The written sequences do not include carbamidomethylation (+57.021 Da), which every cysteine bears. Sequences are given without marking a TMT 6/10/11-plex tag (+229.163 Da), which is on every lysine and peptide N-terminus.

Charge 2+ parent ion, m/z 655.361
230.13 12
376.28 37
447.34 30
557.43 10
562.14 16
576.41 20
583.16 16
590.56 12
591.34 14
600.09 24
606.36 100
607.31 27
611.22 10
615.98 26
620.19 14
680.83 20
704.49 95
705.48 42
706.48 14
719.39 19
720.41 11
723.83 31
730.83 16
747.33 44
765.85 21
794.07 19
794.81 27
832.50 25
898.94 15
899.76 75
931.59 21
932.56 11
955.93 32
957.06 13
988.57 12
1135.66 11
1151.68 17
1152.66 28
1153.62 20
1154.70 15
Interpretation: TCDLLVGFR (confident)
Modifications: only the fixed ones; Formula: C55[13C]4H97N14[15N]O16S; Calculated mass: 1308.7063 Da; Share of listed intensity explained: 38%; Bond coverage: 6 of 8; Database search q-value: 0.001; Protein match: Arp2/3 complex 34 kDa subunit (PECAL_1P28720, A0A8J2S8U6); Position in protein: 250-258; Taxon: Pelagomonas calceolata; Order not shown by the fragments: T1-D3
Peak labels: 591.34 (y5); 704.49 (y6); 606.36 (b3); 719.39 (b4); 832.50 (b5); 931.59 (b6); 988.57 (b7); 1135.66 (b8); 607.31 (b3 iso1); 705.48 (y6 iso1); 720.41 (b4 iso1); 932.56 (b6 iso1)

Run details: The biological source of the sample is Pelagomonas calceolata. Sample details: strain: CCMP1756; material: cells; medium: Aquil synthetic seawater; mixed conditions: iron replete, deplete and resupply at high and low light, day and night, plus pooled reference; fraction: 4. Digestion of the proteins employed trypsin. MS/MS on LTQ Orbitrap Velos, fragmentation by CID. Fragments were measured at unit resolution, so match them within 0.5 m/z.